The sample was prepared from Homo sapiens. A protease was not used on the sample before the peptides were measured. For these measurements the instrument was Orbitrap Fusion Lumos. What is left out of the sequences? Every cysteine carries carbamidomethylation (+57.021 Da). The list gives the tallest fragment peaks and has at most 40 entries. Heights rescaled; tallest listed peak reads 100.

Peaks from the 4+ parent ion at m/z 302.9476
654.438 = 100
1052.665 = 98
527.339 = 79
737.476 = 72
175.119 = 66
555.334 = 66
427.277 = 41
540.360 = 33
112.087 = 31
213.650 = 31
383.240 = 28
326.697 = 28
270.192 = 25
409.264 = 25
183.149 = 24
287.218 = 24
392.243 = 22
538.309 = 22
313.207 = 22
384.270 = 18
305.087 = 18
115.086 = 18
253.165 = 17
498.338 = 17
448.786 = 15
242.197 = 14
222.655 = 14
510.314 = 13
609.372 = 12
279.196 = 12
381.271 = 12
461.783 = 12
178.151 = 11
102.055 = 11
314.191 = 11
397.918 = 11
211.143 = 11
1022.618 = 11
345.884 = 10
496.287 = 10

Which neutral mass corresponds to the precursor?
Taking the proton mass 1.00728 off the m/z and then multiplying by 4 gives 1207.761 Da.

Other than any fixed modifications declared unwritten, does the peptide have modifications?
None.

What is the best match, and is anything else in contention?
RLREPLLRR
Probability: 99%

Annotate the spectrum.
[(175.119, "y1 +R"), (222.655, "y3++ +LR"), (279.196, "y4++ +L"), (654.438, "y5 +P"), (392.243, "y6++ +E"), (1052.665, "y8 +LR"), (270.192, "b2 +RL"), (213.650, "b3++ +R"), (555.334, "b4 +E"), (326.697, "b5++ +P"), (383.240, "b6++ +L"), (313.207, "y2-H2O"), (314.191, "y2-NH3"), (427.277, "y3-NH3"), (540.360, "y4-NH3"), (461.783, "y7-NH3++"), (253.165, "b2-NH3"), (409.264, "b3-NH3"), (538.309, "b4-NH3"), (242.197, "a2"), (527.339, "a4"), (183.149, "internal-PL-CO"), (211.143, "internal-PL"), (496.287, "internal-LREP"), (102.055, "imm(E)"), (112.087, "imm(R-NH3)")]

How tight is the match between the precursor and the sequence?
The error is -1.0 ppm, given a calculated m/z of 302.9479.